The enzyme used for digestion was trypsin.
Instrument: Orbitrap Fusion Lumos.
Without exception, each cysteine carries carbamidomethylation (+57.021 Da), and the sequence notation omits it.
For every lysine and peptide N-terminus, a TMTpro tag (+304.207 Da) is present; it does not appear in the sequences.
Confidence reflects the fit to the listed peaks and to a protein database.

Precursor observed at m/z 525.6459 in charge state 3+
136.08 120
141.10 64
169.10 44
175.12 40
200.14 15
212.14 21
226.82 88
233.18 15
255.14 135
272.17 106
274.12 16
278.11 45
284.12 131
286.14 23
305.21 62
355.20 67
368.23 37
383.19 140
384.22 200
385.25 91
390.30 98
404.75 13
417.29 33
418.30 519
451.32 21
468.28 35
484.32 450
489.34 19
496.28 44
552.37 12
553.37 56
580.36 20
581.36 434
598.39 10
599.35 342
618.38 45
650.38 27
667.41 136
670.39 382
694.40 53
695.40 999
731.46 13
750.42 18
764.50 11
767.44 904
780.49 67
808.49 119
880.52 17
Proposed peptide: LYNLPADVLPR 0.99
Monoisotopic mass: 1573.9153 Da; Intensity explained: 92%; Order not shown by the fragments: none
Marked peaks: 695.40 -> b3, 767.44 -> y7, 418.30 -> b1, 484.32 -> y4, 581.36 -> b2, 670.39 -> y6, 599.35 -> y5, 384.22 -> y7^2, 383.19 -> internal PADV, 667.41 -> a3, 255.14 -> y2-NH3, 284.12 -> internal PAD, 136.08 -> immonium Y, 808.49 -> b4, 272.17 -> y2, 390.30 -> a1, 385.25 -> y3, 780.49 -> a4, 141.10 -> internal PA-CO, 305.21 -> tag ion, 553.37 -> a2, 278.11 -> internal YN, 169.10 -> internal PA, 496.28 -> internal PADVL, 175.12 -> y1, 368.23 -> y3-NH3, 286.14 -> internal ADV, 750.42 -> y7-NH3, 880.52 -> y8